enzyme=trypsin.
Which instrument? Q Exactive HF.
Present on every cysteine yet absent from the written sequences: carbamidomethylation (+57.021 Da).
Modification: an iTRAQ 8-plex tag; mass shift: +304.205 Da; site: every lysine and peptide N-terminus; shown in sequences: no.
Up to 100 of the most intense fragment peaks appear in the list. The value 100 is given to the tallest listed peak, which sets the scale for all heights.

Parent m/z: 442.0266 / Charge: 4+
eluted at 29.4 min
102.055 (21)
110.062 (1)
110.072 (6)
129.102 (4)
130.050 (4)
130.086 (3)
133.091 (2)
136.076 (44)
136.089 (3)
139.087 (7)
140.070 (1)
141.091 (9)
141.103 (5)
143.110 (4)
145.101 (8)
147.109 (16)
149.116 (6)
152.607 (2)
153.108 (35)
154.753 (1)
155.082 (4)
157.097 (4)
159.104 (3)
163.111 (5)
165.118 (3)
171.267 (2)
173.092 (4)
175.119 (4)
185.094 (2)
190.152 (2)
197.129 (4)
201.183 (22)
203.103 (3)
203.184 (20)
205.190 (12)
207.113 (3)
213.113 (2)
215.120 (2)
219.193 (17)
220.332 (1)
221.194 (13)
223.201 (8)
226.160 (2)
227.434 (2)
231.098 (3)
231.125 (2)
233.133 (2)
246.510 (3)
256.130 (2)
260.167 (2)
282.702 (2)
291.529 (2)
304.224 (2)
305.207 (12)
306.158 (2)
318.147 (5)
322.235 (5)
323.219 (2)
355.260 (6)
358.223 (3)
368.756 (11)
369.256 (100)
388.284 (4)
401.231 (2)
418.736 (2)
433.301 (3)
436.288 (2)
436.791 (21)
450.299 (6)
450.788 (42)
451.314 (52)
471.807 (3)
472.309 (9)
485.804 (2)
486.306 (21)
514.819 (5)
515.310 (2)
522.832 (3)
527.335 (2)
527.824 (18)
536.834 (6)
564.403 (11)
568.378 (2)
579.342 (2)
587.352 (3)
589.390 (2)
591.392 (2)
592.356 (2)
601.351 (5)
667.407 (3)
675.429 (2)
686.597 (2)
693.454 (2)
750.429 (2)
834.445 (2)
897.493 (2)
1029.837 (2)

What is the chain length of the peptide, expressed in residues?
Length: 7 residues.

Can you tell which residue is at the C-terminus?
That is lysine (K).

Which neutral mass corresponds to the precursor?
By the relation M = (m/z − 1.00728) × 4, M is 1764.077 Da.

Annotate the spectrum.
451.314 = y1, 226.160 = y1++, 564.403 = y2, 282.702 = y2++, 369.256 = b1++, 450.788 = b2++, 486.306 = b3++, 536.834 = b4++, 601.351 = b5++, 433.301 = y1-H2O, 675.429 = y3-H2O, 527.824 = b4-H2O++, 155.082 = internal-AT-H2O, 173.092 = internal-AT, 203.103 = internal-TE-CO, 231.098 = internal-TE, 102.055 = imm. E, 136.076 = imm. Y, 305.207 = intact tag

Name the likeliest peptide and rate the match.
KYATELK
Confidence in the match: firm
Close rivals: none

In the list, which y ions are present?
y1 and y2.